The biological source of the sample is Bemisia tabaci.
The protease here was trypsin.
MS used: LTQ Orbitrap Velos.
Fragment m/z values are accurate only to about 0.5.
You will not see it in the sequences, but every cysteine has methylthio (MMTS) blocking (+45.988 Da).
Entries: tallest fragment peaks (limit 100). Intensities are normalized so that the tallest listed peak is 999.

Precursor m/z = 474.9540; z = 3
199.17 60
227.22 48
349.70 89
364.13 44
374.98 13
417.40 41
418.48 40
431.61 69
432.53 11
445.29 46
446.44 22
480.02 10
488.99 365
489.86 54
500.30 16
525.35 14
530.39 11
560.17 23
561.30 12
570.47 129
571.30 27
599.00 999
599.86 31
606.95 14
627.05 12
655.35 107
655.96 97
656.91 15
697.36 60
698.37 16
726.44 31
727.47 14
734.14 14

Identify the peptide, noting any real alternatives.
ILFRPVPDQLPK
Chance of being right: 0.99

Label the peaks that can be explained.
599.00 y(10)(2+); 655.35 y(11)(2+); 697.36 y(6); 199.17 a(2); 227.22 b(2); 726.44 b(6); 698.37 y(6) iso1; 727.47 b(6) iso1